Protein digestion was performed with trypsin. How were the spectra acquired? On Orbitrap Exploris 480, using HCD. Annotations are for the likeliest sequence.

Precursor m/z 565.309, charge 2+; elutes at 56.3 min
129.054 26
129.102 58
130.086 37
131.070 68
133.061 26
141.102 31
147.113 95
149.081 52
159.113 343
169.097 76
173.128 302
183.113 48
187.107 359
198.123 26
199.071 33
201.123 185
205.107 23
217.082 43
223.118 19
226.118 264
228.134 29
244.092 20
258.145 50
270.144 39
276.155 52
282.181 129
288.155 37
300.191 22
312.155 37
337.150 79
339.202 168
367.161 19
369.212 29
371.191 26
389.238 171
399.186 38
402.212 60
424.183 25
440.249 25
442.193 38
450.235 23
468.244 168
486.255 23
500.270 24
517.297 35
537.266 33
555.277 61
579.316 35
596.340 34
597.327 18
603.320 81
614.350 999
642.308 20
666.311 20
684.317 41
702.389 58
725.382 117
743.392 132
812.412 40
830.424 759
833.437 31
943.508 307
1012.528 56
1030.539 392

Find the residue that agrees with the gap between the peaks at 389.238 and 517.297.
The peaks are 128.059 apart, matching glutamine (Q) with residue mass 128.059.

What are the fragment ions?
y1 +K (147.113); y2 +E (276.155); y3 +L (389.238); y4 +Q (517.297); y5 +P (614.350); y6 +E (743.392); y7 +S (830.424); y8 +L (943.508); y9 +S (1030.539); b2 +VS (187.107); b3 +L (300.191); y1-H2O (129.102); y1-NH3 (130.086); y2-H2O (258.145); y4-NH3 (500.270); y5-H2O (596.340); y5-NH3 (597.327); y6-H2O (725.382); y7-H2O (812.412); y9-H2O (1012.528); b2-H2O (169.097); b3-H2O (282.181); b4-H2O (369.212); a2 (159.113); int(SL-CO) (173.128); int(SL-H2O) (183.113); int(PQ-CO) (198.123); int(SE-H2O) (199.071); int(SL) (201.123); int(SE) (217.082); int(PQ) (226.118); int(SLS-H2O) (270.144); int(SLS) (288.155); int(PQL) (339.202); int(QLE) (371.191); int(SEPQ) (442.193); int(EPQL) (468.244)

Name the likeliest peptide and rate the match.
VSLSEPQLEK
P(correct): 0.99
Alternative assignments: none

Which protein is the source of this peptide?
Phosphoinositide phospholipase C (AXG93_1293s1010, A0A176WG03), residues 391 to 400 (not unique: other genes encoding it, 1).

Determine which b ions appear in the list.
b2 and b3.